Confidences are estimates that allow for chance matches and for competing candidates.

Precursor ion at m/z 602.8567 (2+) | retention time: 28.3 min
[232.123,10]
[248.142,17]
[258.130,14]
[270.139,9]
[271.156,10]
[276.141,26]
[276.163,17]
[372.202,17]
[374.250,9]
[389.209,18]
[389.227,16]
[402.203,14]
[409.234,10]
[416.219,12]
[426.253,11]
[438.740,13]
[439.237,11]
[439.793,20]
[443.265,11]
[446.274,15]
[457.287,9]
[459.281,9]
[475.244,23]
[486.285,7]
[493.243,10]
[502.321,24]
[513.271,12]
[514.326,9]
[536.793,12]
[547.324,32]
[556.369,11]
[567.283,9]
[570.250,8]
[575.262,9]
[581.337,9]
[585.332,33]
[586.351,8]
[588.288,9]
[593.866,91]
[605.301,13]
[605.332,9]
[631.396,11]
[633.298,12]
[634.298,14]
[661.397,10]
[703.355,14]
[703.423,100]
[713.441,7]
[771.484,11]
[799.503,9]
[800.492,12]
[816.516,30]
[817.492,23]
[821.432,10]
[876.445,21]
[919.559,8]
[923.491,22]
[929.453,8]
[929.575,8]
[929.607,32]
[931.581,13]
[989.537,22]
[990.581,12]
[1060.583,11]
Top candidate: QFLIVGTK[Carbamidomethyl]NK (30%) / none of these (70%)
Labelled peaks:
248.14 a2
446.27 y3
547.32 y4
703.42 y6
929.58 y8

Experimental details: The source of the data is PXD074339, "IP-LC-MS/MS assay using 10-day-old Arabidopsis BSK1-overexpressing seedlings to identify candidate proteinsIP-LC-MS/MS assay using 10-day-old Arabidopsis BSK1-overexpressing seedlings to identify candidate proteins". The sample was taken from Arabidopsis thaliana. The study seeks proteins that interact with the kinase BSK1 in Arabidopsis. The digest was prepared with trypsin. Tandem mass spectra were obtained on timsTOF Pro by means of CID fragmentation.